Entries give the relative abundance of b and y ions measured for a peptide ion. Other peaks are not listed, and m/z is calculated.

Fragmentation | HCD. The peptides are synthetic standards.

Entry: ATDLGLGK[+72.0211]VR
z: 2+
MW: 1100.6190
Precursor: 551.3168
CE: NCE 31
<173.092, 196> = b2; <175.119, 594> = y1; <274.187, 112> = y2; <288.119, 456> = b3
<322.708, 23> = y5^2; <401.203, 54> = b4; <407.761, 36> = y7^2; <458.225, 53> = b5
<464.261, 74> = b9^2; <474.303, 53> = y3; <531.325, 675> = y4; <571.309, 15> = b6
<628.330, 32> = b7; <644.409, 309> = y5; <701.430, 1000> = y6; <814.515, 243> = y7
<828.446, 4> = b8; <927.515, 5> = b9; <929.541, 311> = y8

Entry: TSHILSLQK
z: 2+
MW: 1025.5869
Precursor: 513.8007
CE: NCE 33
<147.113, 1000> = y1; <275.171, 217> = y2; <326.146, 964> = b3; <419.761, 967> = y7^2
<439.230, 345> = b4; <463.277, 282> = y8^2; <475.287, 285> = y4; <588.372, 830> = y5
<639.346, 216> = b6; <701.456, 664> = y6

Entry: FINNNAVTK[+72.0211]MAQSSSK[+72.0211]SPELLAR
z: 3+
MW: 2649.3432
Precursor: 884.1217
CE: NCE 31
<175.119, 309> = y1; <246.156, 365> = y2; <261.160, 137> = b2; <301.187, 8> = y5^2
<349.713, 122> = y6^2; <359.240, 273> = y3; <393.229, 70> = y7^2; <472.324, 185> = y4
<489.246, 72> = b4; <493.287, 23> = y8^2; <536.803, 38> = y9^2; <537.783, 84> = b9^2
<580.320, 36> = y10^2; <601.367, 31> = y5; <603.289, 114> = b5; <603.303, 114> = b10^2
<623.836, 11> = y11^2; <638.821, 50> = b11^2; <674.326, 177> = b6; <687.865, 1> = y12^2
<698.420, 1000> = y6; <723.383, 13> = y13^2; <746.367, 47> = b13^2; <773.394, 134> = b7
<785.452, 983> = y7; <788.904, 5> = y14^2; <833.399, 2> = b15^2; <874.442, 82> = b8
<933.457, 3> = b16^2; <939.485, 12> = y16^2; <976.973, 24> = b17^2; <985.568, 371> = y8
<1025.499, 10> = b18^2; <1072.600, 363> = y9; <1159.632, 341> = y10; <1195.603, 14> = y21^2
<1205.598, 66> = b10; <1246.664, 428> = y11; <1276.635, 28> = b11; <1374.722, 146> = y12
<1404.694, 9> = b12; <1445.759, 85> = y13; <1491.726, 19> = b13; <1576.800, 35> = y14
<1578.758, 13> = b14; <1877.964, 5> = y16